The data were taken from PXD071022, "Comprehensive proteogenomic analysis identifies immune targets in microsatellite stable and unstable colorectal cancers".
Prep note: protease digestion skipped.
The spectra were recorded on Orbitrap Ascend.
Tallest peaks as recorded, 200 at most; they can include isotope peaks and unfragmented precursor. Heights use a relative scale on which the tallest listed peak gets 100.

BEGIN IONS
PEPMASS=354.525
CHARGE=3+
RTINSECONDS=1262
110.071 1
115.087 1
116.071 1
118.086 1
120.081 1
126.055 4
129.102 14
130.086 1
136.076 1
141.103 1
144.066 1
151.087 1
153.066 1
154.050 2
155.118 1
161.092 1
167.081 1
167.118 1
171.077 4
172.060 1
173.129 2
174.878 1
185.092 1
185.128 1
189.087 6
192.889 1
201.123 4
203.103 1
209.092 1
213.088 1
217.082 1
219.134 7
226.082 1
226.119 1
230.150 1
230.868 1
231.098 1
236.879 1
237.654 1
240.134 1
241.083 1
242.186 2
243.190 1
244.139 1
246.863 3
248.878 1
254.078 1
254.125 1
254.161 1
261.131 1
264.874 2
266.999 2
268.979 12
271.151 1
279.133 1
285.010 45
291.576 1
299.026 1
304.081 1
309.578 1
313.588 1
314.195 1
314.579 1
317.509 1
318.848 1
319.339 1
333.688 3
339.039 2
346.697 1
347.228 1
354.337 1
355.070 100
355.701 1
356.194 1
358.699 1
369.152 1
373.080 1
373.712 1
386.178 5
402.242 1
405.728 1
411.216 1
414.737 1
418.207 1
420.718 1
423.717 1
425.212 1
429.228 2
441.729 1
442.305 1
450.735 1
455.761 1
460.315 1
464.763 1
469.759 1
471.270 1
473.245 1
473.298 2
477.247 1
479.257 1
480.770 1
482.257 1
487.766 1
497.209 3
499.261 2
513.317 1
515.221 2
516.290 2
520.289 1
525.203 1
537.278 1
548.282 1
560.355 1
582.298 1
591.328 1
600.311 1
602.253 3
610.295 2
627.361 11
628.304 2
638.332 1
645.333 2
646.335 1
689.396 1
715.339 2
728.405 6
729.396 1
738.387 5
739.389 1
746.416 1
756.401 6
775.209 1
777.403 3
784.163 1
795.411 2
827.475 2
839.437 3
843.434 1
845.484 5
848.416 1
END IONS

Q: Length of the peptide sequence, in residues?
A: The peptide has 9 residues.

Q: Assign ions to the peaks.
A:
118.09 y1+
219.13 y2+
347.23 y3+
460.32 y4+
845.48 y7+
487.77 y8++
217.08 b2+
602.25 b5+
715.34 b6+
843.43 b7+
201.12 y2-H2O+
442.31 y4-H2O+
827.48 y7-H2O+
414.74 y7-NH3++
479.26 y8-NH3++
189.09 a2+

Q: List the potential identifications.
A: SENRDLKTV - confident, 99%

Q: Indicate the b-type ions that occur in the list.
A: b2, b5, b6 and b7.